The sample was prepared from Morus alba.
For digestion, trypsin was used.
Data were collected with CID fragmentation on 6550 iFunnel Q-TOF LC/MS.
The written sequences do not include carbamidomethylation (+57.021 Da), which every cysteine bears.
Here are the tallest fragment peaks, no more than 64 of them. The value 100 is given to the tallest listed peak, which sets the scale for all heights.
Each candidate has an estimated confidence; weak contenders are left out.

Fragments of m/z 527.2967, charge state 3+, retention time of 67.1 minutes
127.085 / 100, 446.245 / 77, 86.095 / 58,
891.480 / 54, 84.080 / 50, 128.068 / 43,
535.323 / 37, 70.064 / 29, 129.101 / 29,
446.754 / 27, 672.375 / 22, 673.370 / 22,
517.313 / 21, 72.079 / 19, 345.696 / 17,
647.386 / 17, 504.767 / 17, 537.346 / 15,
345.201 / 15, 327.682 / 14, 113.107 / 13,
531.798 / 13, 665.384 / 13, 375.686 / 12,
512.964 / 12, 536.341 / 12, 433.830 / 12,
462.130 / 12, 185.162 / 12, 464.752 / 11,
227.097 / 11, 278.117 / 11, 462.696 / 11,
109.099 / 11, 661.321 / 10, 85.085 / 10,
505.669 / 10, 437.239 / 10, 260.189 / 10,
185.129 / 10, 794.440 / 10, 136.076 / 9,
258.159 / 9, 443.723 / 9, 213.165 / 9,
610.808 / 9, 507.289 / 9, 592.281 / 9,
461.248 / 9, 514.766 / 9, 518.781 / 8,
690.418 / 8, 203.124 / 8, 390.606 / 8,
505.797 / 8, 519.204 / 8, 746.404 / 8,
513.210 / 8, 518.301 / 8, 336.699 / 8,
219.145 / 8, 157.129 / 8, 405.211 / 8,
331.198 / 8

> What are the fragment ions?
y7(2+) (446.245), L/I immonium (86.095), y7 (891.480), K-17 immonium (84.080), P immonium (70.064), y1-18 (129.101), b5-17 (672.375), y5-18 (647.386), b5(2+) (345.201), y8(2+) (531.798), y5 (665.384), y4 (536.341), y7-18(2+) (437.239), y6 (794.440), Y immonium (136.076), b2-18 (258.159), int(PEEY) (519.204), b4 (518.301), b3 (405.211)

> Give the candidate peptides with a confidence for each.
1) KFELK(+43.01)PEEYILK - 90%

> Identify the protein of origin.
Aspartic proteinase (L484_008067, W9RRG4, Morus notabilis), residues 450 to 461.

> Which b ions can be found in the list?
b3, b4 and b5.

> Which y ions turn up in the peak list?
y4, y5, y6, y7 and y8.